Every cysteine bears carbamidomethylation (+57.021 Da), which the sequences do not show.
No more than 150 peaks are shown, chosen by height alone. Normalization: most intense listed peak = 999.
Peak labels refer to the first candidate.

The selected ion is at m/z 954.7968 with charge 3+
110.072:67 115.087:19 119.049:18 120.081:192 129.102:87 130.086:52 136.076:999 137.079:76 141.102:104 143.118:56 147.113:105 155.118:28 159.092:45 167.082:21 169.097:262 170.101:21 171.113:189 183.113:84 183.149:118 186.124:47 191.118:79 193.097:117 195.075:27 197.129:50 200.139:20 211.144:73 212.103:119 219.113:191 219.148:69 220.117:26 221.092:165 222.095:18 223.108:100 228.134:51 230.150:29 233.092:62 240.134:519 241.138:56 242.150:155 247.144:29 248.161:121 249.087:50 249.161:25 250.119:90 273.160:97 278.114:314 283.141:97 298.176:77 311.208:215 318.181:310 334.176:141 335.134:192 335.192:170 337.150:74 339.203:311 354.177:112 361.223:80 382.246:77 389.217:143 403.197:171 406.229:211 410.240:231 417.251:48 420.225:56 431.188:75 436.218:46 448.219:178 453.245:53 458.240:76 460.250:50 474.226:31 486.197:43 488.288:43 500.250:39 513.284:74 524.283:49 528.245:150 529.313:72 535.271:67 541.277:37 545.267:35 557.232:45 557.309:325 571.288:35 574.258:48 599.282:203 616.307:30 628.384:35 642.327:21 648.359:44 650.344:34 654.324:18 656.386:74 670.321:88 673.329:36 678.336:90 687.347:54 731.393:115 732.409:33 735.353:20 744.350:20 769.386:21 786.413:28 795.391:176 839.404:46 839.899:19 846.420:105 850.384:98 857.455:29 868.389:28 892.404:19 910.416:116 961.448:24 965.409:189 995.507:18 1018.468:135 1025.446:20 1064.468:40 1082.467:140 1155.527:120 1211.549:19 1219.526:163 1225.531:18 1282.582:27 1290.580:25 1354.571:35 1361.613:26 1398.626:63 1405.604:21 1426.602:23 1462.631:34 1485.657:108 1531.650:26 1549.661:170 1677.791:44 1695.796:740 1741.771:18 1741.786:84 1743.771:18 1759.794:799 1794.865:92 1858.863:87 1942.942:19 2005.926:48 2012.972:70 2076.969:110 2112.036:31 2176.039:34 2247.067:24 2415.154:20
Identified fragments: 110.072 (imm(H)), 120.081 (imm(F)), 129.102 (y1-H2O), 130.086 (y1-NH3), 136.076 (imm(Y)), 137.079 (imm(Y) 13C), 143.118 (a2), 147.113 (y1), 171.113 (b2), 230.150 (y2-H2O), 240.134 (internal-PAA), 241.138 (internal-PAA 13C), 242.150 (internal-AAV), 248.161 (y2), 249.161 (y2 13C), 283.141 (internal-NPA), 298.176 (internal-PIS), 318.181 (internal-VAF), 334.176 (b3), 335.134 (internal-GYN), 335.192 (y3), 339.203 (internal-PAAV), 354.177 (internal-NPAA), 389.217 (internal-AVAF), 406.229 (y4), 410.240 (internal-PAAVA), 417.251 (internal-VAFV), 420.225 (a4), 431.188 (b4-NH3), 448.219 (b4), 528.245 (b5-NH3), 535.271 (y5), 541.277 (internal-PISGW), 545.267 (b5), 557.309 (internal-PAAVAF), 599.282 (b6-NH3), 616.307 (b6), 648.359 (y6), 670.321 (b7-NH3), 678.336 (internal-PISGWH), 687.347 (b7), 731.393 (y7-CH4SO), 769.386 (b8-NH3), 786.413 (b8), 795.391 (y7), 846.420 (y8-CH4SO), 857.455 (b9), 892.404 (y8-H2O), 910.416 (y8), 961.448 (y9-CH4SO), 1018.468 (y10-CH4SO), 1025.446 (y9), 1082.467 (y10), 1155.527 (y11-CH4SO), 1219.526 (y11), 1398.626 (y13-CH4SO), 1405.604 (y12), 1462.631 (y13), 1485.657 (y14-CH4SO), 1531.650 (y14-H2O), 1549.661 (y14), 1695.796 (y16-CH4SO), 1741.786 (y16-H2O), 1759.794 (y16), 1794.865 (y17-CH4SO), 1858.863 (y17), 2005.926 (y18), 2012.972 (y19-CH4SO), 2076.969 (y19), 2112.036 (y20-CH4SO), 2176.039 (y20), 2247.067 (y21), 2415.154 (y23)
Proposed peptide: IGYNPAAVAFVPISGWHGDN(deam)M(ox)LEASTK
Confidence: 99%
Other candidates: none
Elemental formula: C129H192N32O40S; Calculated mass: 2861.3694 Da; Mass error: -0.3 ppm; Explained intensity: 67%; Cleavages seen: 24 of 26; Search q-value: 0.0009; Precursor neutral mass: 2861.369 Da; Order not fixed by the main ion series: I1-G2, P12-I13

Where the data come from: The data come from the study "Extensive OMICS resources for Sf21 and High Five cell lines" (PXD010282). The study's record names Spodoptera frugiperda and Trichoplusia ni. Experimental condition: strain: Sf21; material: cells; extract: tryptic peptides, high pH reversed-phase prefractionated; method: MaxQuant Andromeda peak list, HCD FTMS. Cleavage enzyme: trypsin. Charge deconvolution was applied to those fragments whose charge was readable.